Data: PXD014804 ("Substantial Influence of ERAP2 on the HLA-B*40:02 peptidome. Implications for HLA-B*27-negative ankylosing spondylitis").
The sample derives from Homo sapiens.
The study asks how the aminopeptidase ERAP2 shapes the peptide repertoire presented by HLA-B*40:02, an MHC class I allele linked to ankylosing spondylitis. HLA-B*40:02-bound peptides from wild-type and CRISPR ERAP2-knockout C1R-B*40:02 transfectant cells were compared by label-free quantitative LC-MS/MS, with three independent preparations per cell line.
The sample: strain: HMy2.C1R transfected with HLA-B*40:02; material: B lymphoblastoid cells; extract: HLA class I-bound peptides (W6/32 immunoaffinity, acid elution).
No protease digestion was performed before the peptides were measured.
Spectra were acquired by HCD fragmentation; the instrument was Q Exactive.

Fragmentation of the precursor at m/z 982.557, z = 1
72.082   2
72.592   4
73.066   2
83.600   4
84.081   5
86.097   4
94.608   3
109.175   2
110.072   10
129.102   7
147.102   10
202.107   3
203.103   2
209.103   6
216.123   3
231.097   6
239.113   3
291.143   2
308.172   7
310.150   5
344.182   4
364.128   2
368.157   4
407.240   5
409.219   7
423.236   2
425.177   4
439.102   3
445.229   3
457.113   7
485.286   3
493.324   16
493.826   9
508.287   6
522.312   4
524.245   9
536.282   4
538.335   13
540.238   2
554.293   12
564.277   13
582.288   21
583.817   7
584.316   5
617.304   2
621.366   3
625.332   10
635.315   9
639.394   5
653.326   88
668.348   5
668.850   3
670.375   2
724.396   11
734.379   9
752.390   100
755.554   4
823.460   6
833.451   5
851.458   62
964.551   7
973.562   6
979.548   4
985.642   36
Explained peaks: 538.335 -> y5, 231.097 -> b2 +TE, 344.182 -> b3 +I, 445.229 -> b4 +T, 582.288 -> b5 +H, 653.326 -> b6 +A, 752.390 -> b7 +V, 851.458 -> b8 +V, 621.366 -> y6-H2O, 564.277 -> b5-H2O, 635.315 -> b6-H2O, 734.379 -> b7-H2O, 833.451 -> b8-H2O, 203.103 -> a2, 554.293 -> a5, 625.332 -> a6, 724.396 -> a7, 964.551 -> prec-H2O, 209.103 -> internal-HA, 239.113 -> internal-TH, 308.172 -> internal-HAV, 310.150 -> internal-THA, 407.240 -> internal-HAVV, 409.219 -> internal-THAV, 423.236 -> internal-ITHA, 72.082 -> V immonium, 86.097 -> L/I immonium, 110.072 -> H immonium
Putative peptide: TEITHAVVI [99%]
Modified residues: none
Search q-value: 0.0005
Precursor neutral mass: 981.550 Da
Residues whose order the peaks leave open: T1-E2